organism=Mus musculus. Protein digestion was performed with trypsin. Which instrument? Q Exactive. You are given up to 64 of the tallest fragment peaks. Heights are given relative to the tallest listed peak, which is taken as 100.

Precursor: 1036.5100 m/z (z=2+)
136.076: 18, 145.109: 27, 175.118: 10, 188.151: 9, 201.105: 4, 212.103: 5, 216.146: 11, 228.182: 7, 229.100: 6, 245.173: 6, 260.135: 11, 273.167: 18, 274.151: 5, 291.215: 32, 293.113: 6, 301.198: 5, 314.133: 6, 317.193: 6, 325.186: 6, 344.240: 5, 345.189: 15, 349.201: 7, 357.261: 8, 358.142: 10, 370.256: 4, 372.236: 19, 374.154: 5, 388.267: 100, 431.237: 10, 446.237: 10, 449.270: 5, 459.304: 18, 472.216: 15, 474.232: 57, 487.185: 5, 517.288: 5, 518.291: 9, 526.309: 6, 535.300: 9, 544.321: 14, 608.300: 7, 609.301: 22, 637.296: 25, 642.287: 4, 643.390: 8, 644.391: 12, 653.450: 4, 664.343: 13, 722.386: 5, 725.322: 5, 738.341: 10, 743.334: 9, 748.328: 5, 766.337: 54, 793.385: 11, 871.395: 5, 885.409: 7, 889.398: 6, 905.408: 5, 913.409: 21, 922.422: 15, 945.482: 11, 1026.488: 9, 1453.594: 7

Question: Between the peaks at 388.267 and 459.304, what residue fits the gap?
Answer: Gap 71.037: alanine (A), residue mass 71.037.

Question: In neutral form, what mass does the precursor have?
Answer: By the relation M = (m/z − 1.00728) × 2, M is 2071.005 Da.

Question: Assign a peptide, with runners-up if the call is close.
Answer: [iTRAQ4plex]-AEEYEFLTPMEEAPK[iTRAQ4plex] [secure]

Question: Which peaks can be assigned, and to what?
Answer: 136.08 Imm-Y, 145.11 tag ion, 188.15 a1, 201.11 internal PM-CO, 216.15 b1, 229.10 internal PM, 291.22 y1, 293.11 internal EY, 317.19 a2, 345.19 b2, 358.14 internal PME, 370.26 y2-H2O, 388.27 y2, 446.24 a3, 459.30 y3, 474.23 b3, 487.19 internal PMEE, 609.30 a4, 637.30 b4, 738.34 a5, 748.33 b5-H2O, 766.34 b5, 885.41 a6, 913.41 b6, 945.48 y7, 1026.49 b7

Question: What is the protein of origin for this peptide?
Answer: Rho GDP-dissociation inhibitor 1 (Arhgdia, Q99PT1), residues 153 to 167.

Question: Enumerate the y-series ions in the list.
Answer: y1, y2, y3 and y7.

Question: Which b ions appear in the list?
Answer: b1, b2, b3, b4, b5, b6 and b7.